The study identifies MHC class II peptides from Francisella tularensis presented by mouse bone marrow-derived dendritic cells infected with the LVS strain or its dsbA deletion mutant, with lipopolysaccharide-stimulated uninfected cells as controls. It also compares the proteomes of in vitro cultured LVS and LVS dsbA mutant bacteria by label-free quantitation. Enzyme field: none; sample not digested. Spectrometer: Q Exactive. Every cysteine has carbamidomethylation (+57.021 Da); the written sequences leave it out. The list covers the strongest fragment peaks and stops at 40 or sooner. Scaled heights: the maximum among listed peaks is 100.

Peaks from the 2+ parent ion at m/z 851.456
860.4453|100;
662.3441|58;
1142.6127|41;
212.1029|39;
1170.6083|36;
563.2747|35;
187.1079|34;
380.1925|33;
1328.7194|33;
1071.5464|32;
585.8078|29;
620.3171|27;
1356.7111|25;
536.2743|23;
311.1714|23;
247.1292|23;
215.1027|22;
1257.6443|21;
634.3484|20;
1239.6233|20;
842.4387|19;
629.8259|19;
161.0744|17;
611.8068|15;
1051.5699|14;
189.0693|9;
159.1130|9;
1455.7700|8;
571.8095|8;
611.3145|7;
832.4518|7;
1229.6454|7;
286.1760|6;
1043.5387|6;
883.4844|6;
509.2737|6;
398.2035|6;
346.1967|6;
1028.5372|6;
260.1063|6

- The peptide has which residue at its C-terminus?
  Residue: leucine or isoleucine (L/I).

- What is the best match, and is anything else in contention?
  GMAFRVPTPNVSVVDL
Confidence: near certain

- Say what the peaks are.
  y2 (247.1292), y3 (346.1967), b2 (189.0693), b3 (260.1063), b5 (563.2747), b6 (662.3441), b8 (860.4453), b10 (1071.5464), b10 2+ (536.2743), b11 (1170.6083), b11 2+ (585.8078), b12 (1257.6443), b13 (1356.7111), b14 (1455.7700), b12-H2O (1239.6233), b12-H2O 2+ (620.3171), a2 (161.0744), a6 (634.3484), a8 (832.4518), a10 (1043.5387), a11 (1142.6127), a12 (1229.6454), a13 (1328.7194), VS-CO internal (159.1130), VS internal (187.1079), PN internal (212.1029), VD internal (215.1027), VSV internal (286.1760), PNV internal (311.1714), PNVS internal (398.2035), PTPNV internal (509.2737)

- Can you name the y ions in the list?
  y2 and y3.

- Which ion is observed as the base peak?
  Ion: b8. m/z: 860.4453. Corresponds to the first 8 residues (GMAFRVPT), charge 1+.